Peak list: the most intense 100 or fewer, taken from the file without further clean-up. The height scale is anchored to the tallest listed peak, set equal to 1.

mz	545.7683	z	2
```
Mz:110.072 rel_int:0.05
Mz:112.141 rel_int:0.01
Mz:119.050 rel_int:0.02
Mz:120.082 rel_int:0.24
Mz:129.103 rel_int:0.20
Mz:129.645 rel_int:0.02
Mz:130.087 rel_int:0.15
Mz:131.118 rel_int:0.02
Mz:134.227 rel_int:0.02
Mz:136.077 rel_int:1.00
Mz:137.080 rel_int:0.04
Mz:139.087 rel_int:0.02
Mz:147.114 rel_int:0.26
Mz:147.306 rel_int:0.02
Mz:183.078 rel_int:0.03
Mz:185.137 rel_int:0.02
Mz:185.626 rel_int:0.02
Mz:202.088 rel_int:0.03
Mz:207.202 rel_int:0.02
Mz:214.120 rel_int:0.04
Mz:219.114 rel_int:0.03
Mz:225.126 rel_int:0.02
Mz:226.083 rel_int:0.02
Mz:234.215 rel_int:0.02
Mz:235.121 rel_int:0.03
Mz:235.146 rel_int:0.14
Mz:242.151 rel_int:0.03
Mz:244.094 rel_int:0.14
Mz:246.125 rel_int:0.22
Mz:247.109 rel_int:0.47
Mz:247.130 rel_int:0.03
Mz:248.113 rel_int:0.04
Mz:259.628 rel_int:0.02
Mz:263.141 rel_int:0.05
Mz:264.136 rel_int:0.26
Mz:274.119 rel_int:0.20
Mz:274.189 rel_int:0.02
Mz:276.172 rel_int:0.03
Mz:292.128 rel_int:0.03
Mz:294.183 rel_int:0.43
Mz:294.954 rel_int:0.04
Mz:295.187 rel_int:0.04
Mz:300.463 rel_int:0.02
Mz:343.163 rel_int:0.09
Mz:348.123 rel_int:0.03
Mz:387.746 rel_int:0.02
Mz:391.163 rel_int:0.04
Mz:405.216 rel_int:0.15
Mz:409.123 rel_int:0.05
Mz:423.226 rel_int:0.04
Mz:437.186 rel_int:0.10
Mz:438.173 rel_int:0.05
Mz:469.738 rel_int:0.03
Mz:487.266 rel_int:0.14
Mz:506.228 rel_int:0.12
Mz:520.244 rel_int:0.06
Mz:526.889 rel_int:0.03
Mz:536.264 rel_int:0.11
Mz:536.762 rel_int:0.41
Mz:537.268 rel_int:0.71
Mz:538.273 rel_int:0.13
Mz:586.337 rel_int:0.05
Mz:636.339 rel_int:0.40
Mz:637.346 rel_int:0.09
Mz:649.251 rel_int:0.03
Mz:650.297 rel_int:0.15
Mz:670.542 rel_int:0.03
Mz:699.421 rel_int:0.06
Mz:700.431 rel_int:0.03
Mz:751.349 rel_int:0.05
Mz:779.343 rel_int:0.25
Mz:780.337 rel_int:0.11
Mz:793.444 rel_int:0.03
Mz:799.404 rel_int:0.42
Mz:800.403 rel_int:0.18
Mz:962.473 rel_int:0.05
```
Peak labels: 147.114 is y1, 294.183 is y2, 423.226 is y3, 537.268 is y4, 636.339 is y5, 799.404 is y6, 962.473 is y7, 292.128 is b2, 129.103 is y1-H2O, 130.087 is y1-NH3, 276.172 is y2-H2O, 405.216 is y3-H2O, 520.244 is y4-NH3, 274.119 is b2-H2O, 437.186 is b3-H2O, 438.173 is b3-NH3, 650.297 is b5-H2O, 779.343 is b6-H2O, 264.136 is a2, 536.762 is precursor-H2O^2, 214.120 is internal-VN, 235.146 is internal-YV-CO, 244.094 is internal-NQ[Deamidated], 263.141 is internal-YV, 343.163 is internal-VNQ[Deamidated], 391.163 is internal-NQ[Deamidated]F, 506.228 is internal-YVNQ[Deamidated], 120.082 is immonium F, 136.077 is immonium Y, 137.080 is immonium Y isotope, 295.187 is y2 isotope, 538.273 is y4 isotope, 637.346 is y5 isotope, 800.403 is y6 isotope
Call: QYYVNQ[Deamidated]FK (0.99)
Theoretical neutral mass: 1089.5131 Da | Precursor error: +8.2 ppm | Backbone bonds with an ion: 7 of 7 | From protein: RalBP1-associated Eps domain-containing protein 1 (REPS1, Q96D71) | Protein positions: 287-294 | Protein's organism: Homo sapiens | Precursor neutral mass: 1089.522 Da

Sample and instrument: Sample organism: Homo sapiens. Digestion protease: trypsin. The fragments were produced by HCD.